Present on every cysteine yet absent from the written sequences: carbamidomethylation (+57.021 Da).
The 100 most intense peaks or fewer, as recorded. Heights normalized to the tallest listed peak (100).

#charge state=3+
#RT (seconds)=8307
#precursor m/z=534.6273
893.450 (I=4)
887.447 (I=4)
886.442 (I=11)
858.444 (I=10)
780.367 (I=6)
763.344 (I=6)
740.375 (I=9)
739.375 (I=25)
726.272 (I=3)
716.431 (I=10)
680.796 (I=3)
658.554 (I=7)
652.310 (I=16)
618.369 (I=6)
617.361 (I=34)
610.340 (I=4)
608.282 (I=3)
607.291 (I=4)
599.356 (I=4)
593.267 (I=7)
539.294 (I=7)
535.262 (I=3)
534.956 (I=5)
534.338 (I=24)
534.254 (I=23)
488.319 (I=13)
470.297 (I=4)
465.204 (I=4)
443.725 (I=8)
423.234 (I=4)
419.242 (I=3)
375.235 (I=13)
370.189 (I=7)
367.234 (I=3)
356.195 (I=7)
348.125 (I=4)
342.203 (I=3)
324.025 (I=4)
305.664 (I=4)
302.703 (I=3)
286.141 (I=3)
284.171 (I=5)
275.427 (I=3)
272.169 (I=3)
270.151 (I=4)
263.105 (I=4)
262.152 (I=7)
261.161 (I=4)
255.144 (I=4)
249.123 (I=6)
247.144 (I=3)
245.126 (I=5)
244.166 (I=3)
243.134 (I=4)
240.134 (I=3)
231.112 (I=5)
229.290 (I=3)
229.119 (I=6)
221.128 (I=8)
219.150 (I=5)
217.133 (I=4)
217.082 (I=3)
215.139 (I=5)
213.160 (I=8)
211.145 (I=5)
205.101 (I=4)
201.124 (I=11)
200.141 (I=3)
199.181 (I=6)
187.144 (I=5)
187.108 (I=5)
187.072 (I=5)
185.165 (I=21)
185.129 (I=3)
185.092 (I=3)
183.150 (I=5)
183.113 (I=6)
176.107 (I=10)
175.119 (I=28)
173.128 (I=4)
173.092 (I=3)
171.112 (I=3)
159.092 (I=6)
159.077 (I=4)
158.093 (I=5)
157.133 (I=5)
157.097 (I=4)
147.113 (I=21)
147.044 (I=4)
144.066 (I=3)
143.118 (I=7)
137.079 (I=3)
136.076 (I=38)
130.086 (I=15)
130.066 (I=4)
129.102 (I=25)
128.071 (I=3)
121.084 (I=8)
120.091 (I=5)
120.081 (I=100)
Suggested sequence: PGRIDAEFVELISR
ID confidence: 0.99
Chemical formula: C71H116N20O22
Calculated mass: 1600.8573 Da
Explained intensity: 39%
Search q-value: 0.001
Protein: Incenp-like protein ICP-1 (icp-1, G5EE37)
Measured neutral mass: 1600.860 Da
Residues whose order the peaks leave open: P1-D5, A6-E7
Peak labels: 120.081 Imm-F; 121.084 Imm-F 13C; 158.093 y1-NH3; 175.119 y1; 245.126 y2-NH3; 262.152 y2; 270.151 b5++; 342.203 int. VEL; 370.189 b7++; 375.235 y3; 443.725 b8++; 488.319 y4; 539.294 b5; 599.356 y5-H2O; 617.361 y5; 618.369 y5 13C; 716.431 y6; 739.375 b7; 740.375 b7 13C; 858.444 a8; 886.442 b8; 887.447 b8 13C

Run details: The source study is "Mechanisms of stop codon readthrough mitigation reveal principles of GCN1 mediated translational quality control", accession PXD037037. The study's record names Caenorhabditis elegans and Homo sapiens. Protease: trypsin. The peptide ions were fragmented by HCD; the mass spectrometer was Q Exactive HF.